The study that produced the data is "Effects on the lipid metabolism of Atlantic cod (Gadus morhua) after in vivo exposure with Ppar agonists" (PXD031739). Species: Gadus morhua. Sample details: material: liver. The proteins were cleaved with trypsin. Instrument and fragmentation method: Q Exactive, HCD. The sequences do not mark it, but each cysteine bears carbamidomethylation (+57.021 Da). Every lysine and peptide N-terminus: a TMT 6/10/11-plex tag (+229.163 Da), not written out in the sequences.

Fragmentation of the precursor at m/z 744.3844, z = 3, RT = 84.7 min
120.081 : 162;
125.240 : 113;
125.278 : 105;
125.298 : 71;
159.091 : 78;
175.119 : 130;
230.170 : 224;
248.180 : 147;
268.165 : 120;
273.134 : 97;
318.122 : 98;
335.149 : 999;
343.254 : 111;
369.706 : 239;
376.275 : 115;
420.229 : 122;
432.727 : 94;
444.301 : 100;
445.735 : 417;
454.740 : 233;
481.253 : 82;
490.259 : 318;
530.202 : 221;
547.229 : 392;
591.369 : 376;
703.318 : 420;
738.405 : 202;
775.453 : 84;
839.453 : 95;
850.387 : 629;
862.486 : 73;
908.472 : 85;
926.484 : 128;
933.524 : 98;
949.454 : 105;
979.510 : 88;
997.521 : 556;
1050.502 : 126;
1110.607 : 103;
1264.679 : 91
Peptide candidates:
1. LTFM[Oxidation]TSALATVFGVPDCR (prob. 0.99)
Modified residues: oxidation on M4
Elemental formula: C96[13C]4H160N23[15N]O29S2
Monoisotopic mass: 2230.1329 Da
Explained intensity: 71%
Bonds covered: 15 of 17
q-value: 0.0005
Protein: Aminomethyltransferase (amt, A0A8C5FTS6)
Protein's organism: Gadus morhua
Measured neutral mass: 2230.131 Da
Residues the ladder does not order: G13-V14, P15-D16
Marked peaks: Imm-F at 120.081; y1+ at 175.119; tag ion at 230.170; y2-NH3+ at 318.122; y2+ at 335.149; b1+ at 343.254; b2+ at 444.301; y4-NH3+ at 530.202; y4+ at 547.229; b3+ at 591.369; y6+ at 703.318; b4+ at 738.405; b5-CH4SO+ at 775.453; b5+ at 839.453; y7+ at 850.387; b6-CH4SO+ at 862.486; b6-H2O+ at 908.472; b6+ at 926.484; b7-CH4SO+ at 933.524; y8+ at 949.454; b7-H2O+ at 979.510; b7+ at 997.521; y9+ at 1050.502; b8+ at 1110.607; b10-H2O+ at 1264.679